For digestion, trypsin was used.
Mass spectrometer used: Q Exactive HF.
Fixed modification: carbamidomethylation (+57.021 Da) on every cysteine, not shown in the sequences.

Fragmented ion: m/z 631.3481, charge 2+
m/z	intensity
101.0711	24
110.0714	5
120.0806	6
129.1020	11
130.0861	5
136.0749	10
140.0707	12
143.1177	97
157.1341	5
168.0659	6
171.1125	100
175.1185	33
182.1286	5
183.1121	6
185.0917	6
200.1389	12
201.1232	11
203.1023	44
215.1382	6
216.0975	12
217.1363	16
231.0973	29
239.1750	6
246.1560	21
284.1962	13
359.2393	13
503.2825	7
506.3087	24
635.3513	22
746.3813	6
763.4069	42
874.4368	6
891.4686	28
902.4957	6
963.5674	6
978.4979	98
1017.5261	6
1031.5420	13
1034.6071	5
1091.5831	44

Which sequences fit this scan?
AVLSQQEFLAR (0.99)

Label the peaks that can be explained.
171.1125 -> b2, 978.4979 -> y8, 143.1177 -> a2, 1091.5831 -> y9, 763.4069 -> y6, 175.1185 -> y1, 891.4686 -> y7, 101.0711 -> imm. Q, 506.3087 -> y4, 635.3513 -> y5, 246.1560 -> y2, 359.2393 -> y3, 284.1962 -> b3, 216.0975 -> internal SQ, 201.1232 -> internal LS, 183.1121 -> internal LS-H2O, 874.4368 -> y7-NH3, 746.3813 -> y6-NH3, 120.0806 -> imm. F

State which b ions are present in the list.
b2 and b3.